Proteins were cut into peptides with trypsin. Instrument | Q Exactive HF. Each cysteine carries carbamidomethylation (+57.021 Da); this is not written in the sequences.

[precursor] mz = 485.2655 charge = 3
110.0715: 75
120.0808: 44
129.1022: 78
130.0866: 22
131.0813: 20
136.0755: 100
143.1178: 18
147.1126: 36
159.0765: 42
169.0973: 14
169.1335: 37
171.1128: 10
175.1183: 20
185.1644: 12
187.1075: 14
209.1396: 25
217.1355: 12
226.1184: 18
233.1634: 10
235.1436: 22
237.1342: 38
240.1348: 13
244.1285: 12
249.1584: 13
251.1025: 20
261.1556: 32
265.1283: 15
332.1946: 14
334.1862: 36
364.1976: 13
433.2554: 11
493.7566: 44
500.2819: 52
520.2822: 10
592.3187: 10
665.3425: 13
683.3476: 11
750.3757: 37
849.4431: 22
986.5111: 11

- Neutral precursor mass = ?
  The neutral mass is 1452.775 Da, from (m/z − 1.00728) × 3.

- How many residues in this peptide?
  Residues: 14.

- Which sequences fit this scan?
  TGIPVHVSYPAANK (prob. 99%)

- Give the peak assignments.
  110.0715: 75 [imm H]
120.0808: 44 [unassigned]
129.1022: 78 [y1-H2O]
130.0866: 22 [y1-NH3]
131.0813: 20 [y2(2+)]
136.0755: 100 [imm Y]
143.1178: 18 [internal GI-CO]
147.1126: 36 [y1]
159.0765: 42 [b2]
169.0973: 14 [internal PA]
169.1335: 37 [unassigned]
171.1128: 10 [internal GI]
175.1183: 20 [unassigned]
185.1644: 12 [unassigned]
187.1075: 14 [internal VS]
209.1396: 25 [internal VH-CO]
217.1355: 12 [unassigned]
226.1184: 18 [unassigned]
233.1634: 10 [unassigned]
235.1436: 22 [unassigned]
237.1342: 38 [internal VH]
240.1348: 13 [internal PAA]
244.1285: 12 [y2-NH3]
249.1584: 13 [unassigned]
251.1025: 20 [internal SY]
261.1556: 32 [y2]
265.1283: 15 [unassigned]
332.1946: 14 [y3]
334.1862: 36 [internal PVH]
364.1976: 13 [unassigned]
433.2554: 11 [internal PVHV]
493.7566: 44 [y9(2+)]
500.2819: 52 [y5]
520.2822: 10 [internal PVHVS]
592.3187: 10 [unassigned]
665.3425: 13 [unassigned]
683.3476: 11 [internal PVHVSY]
750.3757: 37 [y7]
849.4431: 22 [y8]
986.5111: 11 [y9]

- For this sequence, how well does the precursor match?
  The calculated m/z comes out at 485.2648, for an error of +1.5 ppm.

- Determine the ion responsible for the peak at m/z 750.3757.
  Identity of m/z 750.3757: y7 - the last 7 residues (SYPAANK), charge 1+.